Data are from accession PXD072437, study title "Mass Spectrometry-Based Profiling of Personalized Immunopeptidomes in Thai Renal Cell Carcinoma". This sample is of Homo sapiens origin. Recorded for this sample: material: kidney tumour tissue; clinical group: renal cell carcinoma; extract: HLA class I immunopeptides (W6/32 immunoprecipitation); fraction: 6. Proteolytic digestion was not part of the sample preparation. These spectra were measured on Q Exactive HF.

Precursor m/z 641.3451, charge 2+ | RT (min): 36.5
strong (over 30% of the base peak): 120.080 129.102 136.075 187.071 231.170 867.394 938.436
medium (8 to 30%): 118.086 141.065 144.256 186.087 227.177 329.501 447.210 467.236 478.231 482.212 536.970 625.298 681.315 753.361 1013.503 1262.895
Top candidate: GEYKFQNALLV
Est. probability: 99%
Other contenders: none close
Mods: none | Chemical formula: C60H92N14O17 | Theoretical neutral mass: 1280.6765 Da | Explained intensity: 64% | Cleavages seen: 8 of 10 | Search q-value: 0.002 | Protein match: Albumin (ALB, P02768) | Residues: 423-433
Fragment ions: 118.086 y1, 120.080 imm. F, 136.075 imm. Y, 186.087 int(NA), 187.071 b2, 227.177 int(LL), 231.170 y2, 478.231 b4, 625.298 b5, 753.361 b6, 867.394 b7, 938.436 b8